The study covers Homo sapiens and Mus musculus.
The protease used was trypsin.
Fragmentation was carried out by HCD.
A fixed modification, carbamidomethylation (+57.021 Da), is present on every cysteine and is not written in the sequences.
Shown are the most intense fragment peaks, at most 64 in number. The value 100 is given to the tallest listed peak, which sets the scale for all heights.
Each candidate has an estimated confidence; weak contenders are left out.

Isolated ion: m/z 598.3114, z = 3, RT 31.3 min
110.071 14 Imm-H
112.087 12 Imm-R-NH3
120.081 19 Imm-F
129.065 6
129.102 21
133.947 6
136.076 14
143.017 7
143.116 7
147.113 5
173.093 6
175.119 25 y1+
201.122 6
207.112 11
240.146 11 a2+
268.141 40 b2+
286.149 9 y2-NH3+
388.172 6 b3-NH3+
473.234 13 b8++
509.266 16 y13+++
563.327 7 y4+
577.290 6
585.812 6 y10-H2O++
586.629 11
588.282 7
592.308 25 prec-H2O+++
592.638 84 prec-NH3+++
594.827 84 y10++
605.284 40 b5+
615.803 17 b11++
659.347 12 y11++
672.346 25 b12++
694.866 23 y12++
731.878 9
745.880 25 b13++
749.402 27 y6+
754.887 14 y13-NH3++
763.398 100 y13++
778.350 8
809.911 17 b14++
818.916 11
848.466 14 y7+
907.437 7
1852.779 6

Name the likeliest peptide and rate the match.
[Gln->pyro-Glu]-QRHAEPSRVGELFQR - secure, 99%